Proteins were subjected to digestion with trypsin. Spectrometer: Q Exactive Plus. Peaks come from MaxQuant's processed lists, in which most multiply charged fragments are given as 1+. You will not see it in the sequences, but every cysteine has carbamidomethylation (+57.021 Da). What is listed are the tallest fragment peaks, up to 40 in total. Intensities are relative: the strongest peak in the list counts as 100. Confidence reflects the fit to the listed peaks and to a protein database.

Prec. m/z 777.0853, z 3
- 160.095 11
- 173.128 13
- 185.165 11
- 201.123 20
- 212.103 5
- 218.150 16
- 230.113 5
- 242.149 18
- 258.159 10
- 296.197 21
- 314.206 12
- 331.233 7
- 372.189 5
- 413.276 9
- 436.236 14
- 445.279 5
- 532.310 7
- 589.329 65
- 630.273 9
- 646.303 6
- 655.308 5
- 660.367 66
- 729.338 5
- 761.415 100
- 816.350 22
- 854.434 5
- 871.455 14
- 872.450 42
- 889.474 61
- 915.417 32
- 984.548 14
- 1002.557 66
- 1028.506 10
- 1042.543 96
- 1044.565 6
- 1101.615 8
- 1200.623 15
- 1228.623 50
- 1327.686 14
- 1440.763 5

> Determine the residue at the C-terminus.
Lysine (K).

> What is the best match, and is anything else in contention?
* VTIVKQDEEWVIQTAGSNLAK [very high, 99%]

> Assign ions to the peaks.
a2 173.128
b2 201.123
QT-H2O internal 212.103
y2 218.150
QT internal 230.113
IQ internal 242.149
b3-H2O 296.197
b3 314.206
y3 331.233
KQD internal 372.189
b4 413.276
y9-H2O++ 436.236
y4 445.279
y5 532.310
y6 589.329
y7 660.367
y8 761.415
y9-H2O 871.455
y9-NH3 872.450
y9 889.474
y10-H2O 984.548
y10 1002.557
b9 1042.543
y11 1101.615
a10 1200.623
b10 1228.623
b11 1327.686
b12 1440.763

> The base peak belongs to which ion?
m/z 761.415 is y8: the last 8 residues (TAGSNLAK), charge 1+.